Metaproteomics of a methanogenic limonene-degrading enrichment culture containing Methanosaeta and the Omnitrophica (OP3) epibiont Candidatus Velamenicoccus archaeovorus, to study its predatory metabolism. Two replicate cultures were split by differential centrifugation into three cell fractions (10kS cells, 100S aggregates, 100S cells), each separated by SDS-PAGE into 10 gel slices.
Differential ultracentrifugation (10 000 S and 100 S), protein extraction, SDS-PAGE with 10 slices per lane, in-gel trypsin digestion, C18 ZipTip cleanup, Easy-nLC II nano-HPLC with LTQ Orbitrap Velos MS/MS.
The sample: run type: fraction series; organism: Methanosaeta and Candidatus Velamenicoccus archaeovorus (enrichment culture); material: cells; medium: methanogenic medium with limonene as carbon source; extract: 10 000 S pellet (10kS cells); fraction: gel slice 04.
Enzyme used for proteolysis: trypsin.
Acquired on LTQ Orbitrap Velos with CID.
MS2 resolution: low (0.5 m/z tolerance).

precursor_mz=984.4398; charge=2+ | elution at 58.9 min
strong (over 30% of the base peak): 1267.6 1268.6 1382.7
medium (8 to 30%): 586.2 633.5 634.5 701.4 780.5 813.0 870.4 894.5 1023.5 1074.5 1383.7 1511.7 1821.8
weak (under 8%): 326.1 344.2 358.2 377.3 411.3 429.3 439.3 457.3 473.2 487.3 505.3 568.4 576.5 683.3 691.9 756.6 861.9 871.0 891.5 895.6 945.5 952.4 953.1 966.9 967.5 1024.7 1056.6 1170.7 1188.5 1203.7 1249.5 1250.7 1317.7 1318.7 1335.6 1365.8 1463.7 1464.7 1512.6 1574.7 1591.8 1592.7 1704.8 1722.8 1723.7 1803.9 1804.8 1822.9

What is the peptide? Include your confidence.
EVDLEDPFENM[Oxidation]GAQMVK - secure

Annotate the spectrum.
b(3)-H2O	326.1
b(3)	344.2
y(3)	377.3
a(4)	429.3
b(4)-H2O	439.3
b(4)	457.3
y(4)-H2O	487.3
y(4)	505.3
b(5)-H2O	568.4
y(5)	576.5
b(5) or y(10)++	586.2
y(6)	633.5
y(11)++	634.5
b(6)-H2O	683.3
y(12)++	691.9
b(6)	701.4
y(13)++	756.6
y(7)	780.5
y(14)++	813.0
y(15)++	870.4
y(8)	894.5
y(8) 13C	895.6
b(8)	945.5
y(9)	1023.5
y(9) 13C	1024.7
b(9)-H2O	1056.6
b(9)	1074.5
b(10)	1188.5
y(11)-NH3	1250.7
y(11)	1267.6
y(11) 13C	1268.6
b(11)	1335.6
y(12)	1382.7
y(12) 13C	1383.7
b(13)	1463.7
b(13) 13C	1464.7
y(13)	1511.7
y(13) 13C	1512.6
b(14)-NH3	1574.7
b(14)	1591.8
b(14) 13C	1592.7
b(15)-H2O	1704.8
b(16)-H2O	1803.9
b(16)-NH3	1804.8
b(16)	1821.8
b(16) 13C	1822.9

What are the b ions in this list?
b3, b4, b6, b8, b9, b10, b11, b13, b14 and b16.

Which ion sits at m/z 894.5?
At m/z 894.5: y(8), corresponding to the last 8 residues (NMGAQMVK), charge 1+.

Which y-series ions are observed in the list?
y3, y4, y5, y6, y7, y8, y9, y11, y12, y13, y14 and y15.